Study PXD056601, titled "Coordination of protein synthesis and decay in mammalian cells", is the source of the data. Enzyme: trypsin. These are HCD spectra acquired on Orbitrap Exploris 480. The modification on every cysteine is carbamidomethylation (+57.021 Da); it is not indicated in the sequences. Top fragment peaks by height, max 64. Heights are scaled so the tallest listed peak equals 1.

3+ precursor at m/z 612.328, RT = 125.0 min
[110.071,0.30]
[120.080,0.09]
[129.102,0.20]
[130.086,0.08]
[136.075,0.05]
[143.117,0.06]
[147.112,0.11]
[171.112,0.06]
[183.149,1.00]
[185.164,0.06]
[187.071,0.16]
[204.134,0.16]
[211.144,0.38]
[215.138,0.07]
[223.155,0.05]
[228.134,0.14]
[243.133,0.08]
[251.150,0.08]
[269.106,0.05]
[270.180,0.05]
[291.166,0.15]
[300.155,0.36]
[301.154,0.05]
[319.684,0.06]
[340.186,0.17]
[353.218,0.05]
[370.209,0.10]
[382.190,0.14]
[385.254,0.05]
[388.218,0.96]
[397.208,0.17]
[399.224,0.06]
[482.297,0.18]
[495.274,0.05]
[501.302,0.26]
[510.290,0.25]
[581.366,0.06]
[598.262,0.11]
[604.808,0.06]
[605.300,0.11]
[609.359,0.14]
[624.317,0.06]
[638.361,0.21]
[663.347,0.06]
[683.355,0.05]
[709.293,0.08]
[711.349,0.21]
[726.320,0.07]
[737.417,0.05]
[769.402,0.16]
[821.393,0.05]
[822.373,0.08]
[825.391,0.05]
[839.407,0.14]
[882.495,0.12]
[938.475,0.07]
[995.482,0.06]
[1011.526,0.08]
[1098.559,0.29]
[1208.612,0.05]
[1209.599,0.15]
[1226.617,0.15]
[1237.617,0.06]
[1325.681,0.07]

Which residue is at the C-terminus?
Lysine, written K.

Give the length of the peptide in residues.
17 residues.

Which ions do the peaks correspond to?
y(1) +K 147.112, y(2) +G 204.134, y(3) +S 291.166, y(4) +P 388.218, y(5) +L 501.302, y(6) +H 638.361, y(6)^2+ 319.684, y(7) +M 769.402, y(9) +EL 1011.526, y(10) +S 1098.559, y(11) +Q 1226.617, y(12) +V 1325.681, y(12)^2+ 663.347, b(2) +PL 211.144, b(3) +E 340.186, b(4) +G 397.208, b(5) +L 510.290, b(6) +V 609.359, b(7) +Q 737.417, y(1)-18 129.102, y(1)-17 130.086, y(4)-18 370.209, y(11)-18 1208.612, y(11)-17 1209.599, y(11)-18^2+ 604.808, y(11)-17^2+ 605.300, a(2) 183.149, a(5) 482.297, a(6) 581.366, internal-GL-28 143.117, internal-GL 171.112, internal-EG 187.071, internal-LE-28 215.138, internal-HL-28 223.155, internal-VQ 228.134, internal-LE 243.133, internal-HL 251.150, internal-MH 269.106, internal-GLV 270.180, internal-LEG 300.155, internal-LMH 382.190, internal-EGLV 399.224, internal-LMHL 495.274, Imm-H 110.071

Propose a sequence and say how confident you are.
PLEGLVQSELMHLPSGK (high)

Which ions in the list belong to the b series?
b2, b3, b4, b5, b6 and b7.

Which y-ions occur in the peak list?
y1, y2, y3, y4, y5, y6, y7, y9, y10, y11 and y12.

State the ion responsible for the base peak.
m/z 183.149 corresponds to a(2), i.e. the first 2 residues (PL), charge 1+, minus CO.